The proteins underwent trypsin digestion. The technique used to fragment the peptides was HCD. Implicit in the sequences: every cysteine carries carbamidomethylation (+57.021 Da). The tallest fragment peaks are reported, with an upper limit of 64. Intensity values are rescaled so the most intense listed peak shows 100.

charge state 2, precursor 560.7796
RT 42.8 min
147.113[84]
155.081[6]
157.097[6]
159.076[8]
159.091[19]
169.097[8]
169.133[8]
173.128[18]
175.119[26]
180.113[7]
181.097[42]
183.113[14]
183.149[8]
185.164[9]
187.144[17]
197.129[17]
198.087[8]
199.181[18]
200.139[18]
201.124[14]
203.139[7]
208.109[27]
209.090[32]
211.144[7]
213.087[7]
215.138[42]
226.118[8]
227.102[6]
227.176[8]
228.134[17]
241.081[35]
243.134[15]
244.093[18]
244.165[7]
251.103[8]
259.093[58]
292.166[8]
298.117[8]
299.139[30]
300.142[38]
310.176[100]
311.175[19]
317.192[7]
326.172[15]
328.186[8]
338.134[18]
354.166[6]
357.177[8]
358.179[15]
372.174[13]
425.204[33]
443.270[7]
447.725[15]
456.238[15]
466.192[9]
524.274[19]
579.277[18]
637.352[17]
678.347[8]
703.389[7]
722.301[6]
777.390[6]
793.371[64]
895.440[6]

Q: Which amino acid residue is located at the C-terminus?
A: K = lysine.

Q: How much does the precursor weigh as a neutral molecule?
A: 1119.545 Da, the result of (m/z minus 1.00728) times 2.

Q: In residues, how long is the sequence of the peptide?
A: 9 amino acid residues.

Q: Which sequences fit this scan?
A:
#1 QPEELVDYK, very high

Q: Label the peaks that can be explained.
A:
310.176,y2
147.113,y1
793.371,b7-H2O
425.204,y3
209.090,b2-NH3
208.109,b2-H2O
524.274,y4
338.134,b3-NH3
579.277,b5-H2O
637.352,y5
372.174,int. EEL
466.192,b4-H2O
678.347,b6-H2O
328.186,int. LVD
226.118,b2
292.166,y2-H2O
354.166,int. EEL-H2O
895.440,y7

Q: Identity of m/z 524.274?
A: m/z 524.274 = y4; the last 4 residues (VDYK), charge 1+.